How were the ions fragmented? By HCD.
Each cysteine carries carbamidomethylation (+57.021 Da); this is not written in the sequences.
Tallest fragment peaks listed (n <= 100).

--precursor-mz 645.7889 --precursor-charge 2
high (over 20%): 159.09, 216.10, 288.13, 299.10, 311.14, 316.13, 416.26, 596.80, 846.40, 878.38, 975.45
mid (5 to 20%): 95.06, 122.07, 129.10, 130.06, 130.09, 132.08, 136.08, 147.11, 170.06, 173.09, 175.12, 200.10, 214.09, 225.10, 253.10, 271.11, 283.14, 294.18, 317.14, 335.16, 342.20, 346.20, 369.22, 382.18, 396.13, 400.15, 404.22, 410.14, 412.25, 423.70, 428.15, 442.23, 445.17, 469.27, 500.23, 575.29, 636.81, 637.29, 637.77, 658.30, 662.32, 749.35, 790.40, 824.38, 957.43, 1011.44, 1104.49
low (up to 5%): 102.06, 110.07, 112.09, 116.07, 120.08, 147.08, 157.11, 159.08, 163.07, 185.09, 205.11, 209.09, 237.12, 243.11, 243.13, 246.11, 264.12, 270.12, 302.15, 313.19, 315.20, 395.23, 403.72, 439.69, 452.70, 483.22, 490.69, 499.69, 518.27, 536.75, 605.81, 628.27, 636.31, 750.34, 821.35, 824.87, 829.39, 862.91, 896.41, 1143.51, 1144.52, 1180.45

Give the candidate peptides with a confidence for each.
WEEPSSGNGTAR
ID confidence: very high

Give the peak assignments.
imm(E) 102.06, imm(R-17) 112.09, y1-18 157.11, imm(W) 159.09, y1 175.12, a2 288.13, b2 316.13, y4 404.22, y9^2+ 423.70, b3 445.17, y5 518.27, y6 575.29, y7 662.32, y8 749.35, y9-17 829.39, y9 846.40, y10-18 957.43, y10 975.45, y11 1104.49

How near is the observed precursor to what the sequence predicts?
A theoretical m/z of 645.7891 puts the error at -0.3 ppm.

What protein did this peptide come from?
Protein RCC2 (RCC2, Q9P258), residues 11 to 22.

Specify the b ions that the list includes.
b2 and b3.

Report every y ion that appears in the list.
y1, y4, y5, y6, y7, y8, y9, y10 and y11.